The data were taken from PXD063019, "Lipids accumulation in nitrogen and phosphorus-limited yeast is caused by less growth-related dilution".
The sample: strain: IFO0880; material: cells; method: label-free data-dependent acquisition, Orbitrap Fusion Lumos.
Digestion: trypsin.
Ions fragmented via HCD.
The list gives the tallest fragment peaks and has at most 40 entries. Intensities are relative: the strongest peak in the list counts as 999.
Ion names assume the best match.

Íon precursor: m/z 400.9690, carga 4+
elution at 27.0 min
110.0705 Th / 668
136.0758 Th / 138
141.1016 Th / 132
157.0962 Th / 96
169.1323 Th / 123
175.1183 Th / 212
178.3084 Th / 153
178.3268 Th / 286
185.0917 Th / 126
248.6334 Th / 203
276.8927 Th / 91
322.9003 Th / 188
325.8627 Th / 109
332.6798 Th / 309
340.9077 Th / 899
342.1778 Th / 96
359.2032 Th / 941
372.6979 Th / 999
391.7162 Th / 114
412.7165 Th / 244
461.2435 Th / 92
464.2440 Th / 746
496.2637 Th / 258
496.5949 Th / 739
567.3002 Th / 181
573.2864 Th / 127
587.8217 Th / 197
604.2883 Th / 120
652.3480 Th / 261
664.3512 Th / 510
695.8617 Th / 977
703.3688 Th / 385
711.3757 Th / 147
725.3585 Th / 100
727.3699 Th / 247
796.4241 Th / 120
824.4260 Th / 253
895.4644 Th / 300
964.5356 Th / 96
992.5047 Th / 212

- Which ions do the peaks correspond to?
  immonium H (110.0705); internal-PS-CO (157.0962); y1 (175.1183); internal-PS (185.0917); y4^2 (248.6334); y6^2 (332.6798); y3-NH3 (342.1778); y3 (359.2032); y14^4 (372.6979); y13^3 (464.2440); y4 (496.2637); y14^3 (496.5949); y5 (567.3002); y11^2 (587.8217); y12^2 (652.3480); y6 (664.3512); y13^2 (695.8617)

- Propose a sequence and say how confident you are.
  LPSEARPSVPAHPSR
Probability: 0.99
Also possible: none